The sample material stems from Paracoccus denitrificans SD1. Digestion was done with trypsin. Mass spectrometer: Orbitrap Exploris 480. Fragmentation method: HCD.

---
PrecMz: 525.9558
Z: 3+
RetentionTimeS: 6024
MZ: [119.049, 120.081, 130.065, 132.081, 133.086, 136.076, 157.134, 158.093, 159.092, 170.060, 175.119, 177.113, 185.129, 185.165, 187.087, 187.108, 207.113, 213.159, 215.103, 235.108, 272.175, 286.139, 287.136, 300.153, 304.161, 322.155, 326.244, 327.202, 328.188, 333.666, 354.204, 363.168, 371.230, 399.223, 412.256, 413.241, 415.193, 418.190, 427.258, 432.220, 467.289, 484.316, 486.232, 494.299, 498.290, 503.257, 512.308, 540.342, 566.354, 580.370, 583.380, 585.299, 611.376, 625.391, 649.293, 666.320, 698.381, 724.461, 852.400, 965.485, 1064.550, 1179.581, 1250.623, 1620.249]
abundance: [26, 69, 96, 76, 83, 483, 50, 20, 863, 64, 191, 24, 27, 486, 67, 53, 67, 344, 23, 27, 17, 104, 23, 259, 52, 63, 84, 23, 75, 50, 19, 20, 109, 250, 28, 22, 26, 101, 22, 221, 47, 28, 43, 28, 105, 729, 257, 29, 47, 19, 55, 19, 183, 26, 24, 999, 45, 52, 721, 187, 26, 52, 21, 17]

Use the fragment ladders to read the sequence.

Neutral precursor mass: 1574.846 Da, from m/z 525.9558 at charge 3+.

Starting from water plus a proton (19.018), the y series reads from the C-terminus:
y1 175.119: +156.101 = R
y2 304.161: +129.042 = E
y3 432.220: +128.059 = Q
y4 503.257: +71.037 = A
y5 666.320: +163.063 = Y
y6 852.400: +186.080 = W
y7 965.485: +113.085 = L/I
y8 1064.550: +99.065 = V
y9 1179.581: +115.031 = D
y10 1250.623: +71.042 = A
From the final y ion to the whole peptide (MH+): 325.23 = unidentified residues

From a start of one proton (1.007), the b ions read from the N-terminal end:
b2 213.159: +212.152 = a gap that may be L/I + V (this step gives no order)
b3 326.244: +113.085 = L/I
b 512.308: +186.064 = a gap that may be W, or A + D, or E + G (this step gives no order)
b 611.376: +99.068 = V
b 724.461: +113.085 = L/I

The steps fix [212.152]LADVLWYAQER, where a mass stands for residues that they leave open. L is written for L/I.

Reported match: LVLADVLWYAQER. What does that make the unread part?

LV weighs 212.152, for the gap of 212.152.
The peptide's calculated mass is 1574.846 Da.

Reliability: 99%
Fragment matches: 136.076 is immonium Y; 157.134 is int(LA-CO); 158.093 is y(1)-NH3; 159.092 is immonium W; 175.119 is y(1); 185.129 is int(LA); 185.165 is a(2); 187.108 is int(DV-CO); 207.113 is int(YA-CO); 213.159 is b(2); 215.103 is int(DV); 235.108 is int(YA); 286.139 is int(ADV); 287.136 is y(2)-NH3; 300.153 is int(LAD); 304.161 is y(2); 326.244 is b(3); 328.188 is int(DVL); 333.666 is y(5)²⁺; 363.168 is int(YAQ); 399.223 is int(VLAD); 415.193 is y(3)-NH3; 418.190 is y(6)-NH3²⁺; 432.220 is y(3); 484.316 is a(5); 486.232 is y(4)-NH3; 494.299 is b(5)-H2O; 503.257 is y(4); 512.308 is b(5); 583.380 is a(6); 611.376 is b(6); 649.293 is y(5)-NH3; 666.320 is y(5); 724.461 is b(7); 852.400 is y(6); 965.485 is y(7); 1064.550 is y(8); 1179.581 is y(9); 1250.623 is y(10)